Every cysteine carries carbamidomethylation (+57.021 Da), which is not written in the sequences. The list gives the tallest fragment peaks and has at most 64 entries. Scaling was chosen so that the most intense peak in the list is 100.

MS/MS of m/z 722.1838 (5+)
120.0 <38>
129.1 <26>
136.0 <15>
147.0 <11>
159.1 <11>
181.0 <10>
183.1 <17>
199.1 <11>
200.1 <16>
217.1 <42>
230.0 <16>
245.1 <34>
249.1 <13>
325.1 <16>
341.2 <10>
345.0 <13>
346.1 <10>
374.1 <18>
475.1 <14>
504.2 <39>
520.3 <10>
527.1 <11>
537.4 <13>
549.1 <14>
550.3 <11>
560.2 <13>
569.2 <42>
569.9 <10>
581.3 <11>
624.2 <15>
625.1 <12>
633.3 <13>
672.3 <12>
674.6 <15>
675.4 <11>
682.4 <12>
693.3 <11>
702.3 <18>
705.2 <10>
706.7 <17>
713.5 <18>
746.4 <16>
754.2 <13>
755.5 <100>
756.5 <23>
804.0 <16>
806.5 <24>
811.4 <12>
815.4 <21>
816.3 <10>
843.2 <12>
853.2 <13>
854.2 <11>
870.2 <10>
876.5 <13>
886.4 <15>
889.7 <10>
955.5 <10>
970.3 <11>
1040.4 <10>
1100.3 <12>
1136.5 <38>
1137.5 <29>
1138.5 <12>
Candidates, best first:
  DEPLNLKPNDKNTLSVAFTPFEPGEHKINITK (0.99)
Modifications: none
Calculated mass: 3605.8730 Da
Precursor error: +2.7 ppm
Explained intensity: 35%
Protein: Calponin-homology (CH) domain-containing protein (A0A913WYH0)
Location: 2417-2448
Species: Exaiptasia diaphana
Stretches of unproven order: D1-E2, P3-N5, K7-T19, P20-P23, G24-I28, N29-T31
Matched peaks:
Imm-F 120.0
y1-H2O 129.1
y1 147.0
a2 217.1
y2-H2O 230.0
b2 245.1
y4 475.1
y9++ 520.3
b5 569.2
y11++ or b11++ 633.3
b6 682.4
y13++ 755.5
y10 or b10 1136.5

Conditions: The sample was prepared from Exaiptasia diaphana. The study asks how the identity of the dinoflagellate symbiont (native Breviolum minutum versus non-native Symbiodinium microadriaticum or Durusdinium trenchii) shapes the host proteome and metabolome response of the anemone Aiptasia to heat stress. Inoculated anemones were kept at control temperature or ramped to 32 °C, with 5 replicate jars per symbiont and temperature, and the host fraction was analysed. The sample: material: host tissue fraction (symbionts removed). Peptides were generated by digestion with trypsin. Mass spectrometer: Orbitrap Fusion Lumos. Fragmentation method: HCD. Fragments were measured at unit resolution, so match them within 0.5 m/z.